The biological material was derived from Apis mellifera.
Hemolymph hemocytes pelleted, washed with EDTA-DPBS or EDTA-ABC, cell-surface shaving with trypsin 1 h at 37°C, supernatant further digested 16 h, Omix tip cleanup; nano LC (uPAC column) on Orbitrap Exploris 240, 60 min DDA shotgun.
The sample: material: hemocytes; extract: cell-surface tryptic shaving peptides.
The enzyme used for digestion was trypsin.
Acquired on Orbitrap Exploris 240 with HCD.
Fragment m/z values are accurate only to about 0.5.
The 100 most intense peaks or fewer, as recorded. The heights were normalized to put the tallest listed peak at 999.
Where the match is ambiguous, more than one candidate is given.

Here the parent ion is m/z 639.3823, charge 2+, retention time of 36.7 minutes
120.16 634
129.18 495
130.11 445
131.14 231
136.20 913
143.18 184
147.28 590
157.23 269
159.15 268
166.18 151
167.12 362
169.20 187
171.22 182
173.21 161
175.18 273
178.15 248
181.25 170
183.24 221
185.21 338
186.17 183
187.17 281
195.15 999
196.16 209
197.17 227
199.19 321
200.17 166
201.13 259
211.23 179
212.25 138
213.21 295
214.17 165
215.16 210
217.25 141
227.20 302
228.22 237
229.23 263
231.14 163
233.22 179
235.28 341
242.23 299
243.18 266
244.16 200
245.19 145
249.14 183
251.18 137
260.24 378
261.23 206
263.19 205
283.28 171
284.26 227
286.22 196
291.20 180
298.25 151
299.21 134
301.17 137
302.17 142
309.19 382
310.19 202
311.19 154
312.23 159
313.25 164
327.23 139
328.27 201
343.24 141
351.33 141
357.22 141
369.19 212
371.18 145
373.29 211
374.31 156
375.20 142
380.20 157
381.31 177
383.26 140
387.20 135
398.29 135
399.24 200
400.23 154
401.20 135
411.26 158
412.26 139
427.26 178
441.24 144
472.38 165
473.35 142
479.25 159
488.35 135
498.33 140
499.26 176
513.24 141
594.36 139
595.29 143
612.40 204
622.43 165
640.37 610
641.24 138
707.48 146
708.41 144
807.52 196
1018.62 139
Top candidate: GHNVADIVVILK
Conf.: 99%
Modifications: none
Monoisotopic mass: 1276.7503 Da
Intensity explained: 21%
Bonds covered: 9 of 11
Source protein: Interleukin enhancer-binding factor 2 homolog isoform X1 (552452, A0A7M7GNT1)
Organism: Apis mellifera
Precursor neutral mass: 1276.750 Da
Peak labels:
m/z 195.15: b2
m/z 147.28: y1
m/z 129.18: y1-H2O
m/z 309.19: b3
m/z 260.24: y2
m/z 167.12: a2
m/z 242.23: y2-H2O
m/z 373.29: y3
m/z 291.20: b3-H2O
m/z 472.38: y4
m/z 479.25: b5
m/z 380.20: a4
m/z 707.48: b7
m/z 1018.62: b10
m/z 594.36: b6